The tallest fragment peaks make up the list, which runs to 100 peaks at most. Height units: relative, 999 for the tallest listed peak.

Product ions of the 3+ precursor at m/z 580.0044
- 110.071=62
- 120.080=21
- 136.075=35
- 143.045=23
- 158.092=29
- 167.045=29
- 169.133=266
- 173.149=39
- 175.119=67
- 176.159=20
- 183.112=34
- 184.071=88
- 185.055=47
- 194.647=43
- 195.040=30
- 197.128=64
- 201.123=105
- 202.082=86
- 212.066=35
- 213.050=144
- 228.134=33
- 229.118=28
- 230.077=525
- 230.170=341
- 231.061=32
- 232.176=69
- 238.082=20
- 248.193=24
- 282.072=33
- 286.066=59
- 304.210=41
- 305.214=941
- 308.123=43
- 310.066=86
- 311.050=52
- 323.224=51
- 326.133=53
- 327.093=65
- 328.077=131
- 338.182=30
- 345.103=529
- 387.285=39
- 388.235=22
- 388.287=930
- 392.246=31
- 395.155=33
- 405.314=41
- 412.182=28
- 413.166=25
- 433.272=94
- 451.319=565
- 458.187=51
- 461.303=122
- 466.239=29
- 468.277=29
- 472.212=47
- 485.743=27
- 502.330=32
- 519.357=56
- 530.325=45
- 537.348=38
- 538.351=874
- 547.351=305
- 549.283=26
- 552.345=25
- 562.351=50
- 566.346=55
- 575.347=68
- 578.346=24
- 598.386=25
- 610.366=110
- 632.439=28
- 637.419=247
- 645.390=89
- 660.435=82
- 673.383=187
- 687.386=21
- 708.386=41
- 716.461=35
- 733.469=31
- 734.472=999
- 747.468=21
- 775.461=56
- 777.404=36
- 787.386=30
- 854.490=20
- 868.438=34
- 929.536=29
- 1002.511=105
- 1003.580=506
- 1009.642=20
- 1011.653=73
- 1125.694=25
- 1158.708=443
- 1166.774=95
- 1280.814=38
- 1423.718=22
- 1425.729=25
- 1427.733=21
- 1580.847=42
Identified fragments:
y1	451.32
y2	538.35
y3	637.42
y4	734.47
y5	1166.77
y6	1280.81
b2	230.08
b3	345.10
b4	458.19
y4-H2O	716.46
b2-H2O	212.07
b2-NH3	213.05
b3-H2O	327.09
b3-NH3	328.08
a2	202.08
internal LNK[TMTpro]	660.44
internal DLNK[TMTpro]	775.46
intact tag	305.21
Candidate sequences:
- NDDLNK[TMTpro]PVSK[TMTpro]	99%
Modified residues: a TMTpro tag on K6 and a TMTpro tag on K10 | Backbone bonds with an ion: 8 of 9 | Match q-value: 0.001 | Protein match: Sister chromatid cohesion protein PDS5 homolog A (Pds5a, Q6A026) | Neutral mass: 1736.991 Da | Stretches of unproven order: N1-D2

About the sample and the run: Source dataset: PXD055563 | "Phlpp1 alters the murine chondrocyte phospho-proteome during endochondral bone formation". The sample under study is from Mus musculus. Experimental condition: material: chondrocytes; extract: total protein (unenriched); fraction: 11. Digestion of the proteins employed trypsin. Source instrument: Orbitrap Fusion Lumos.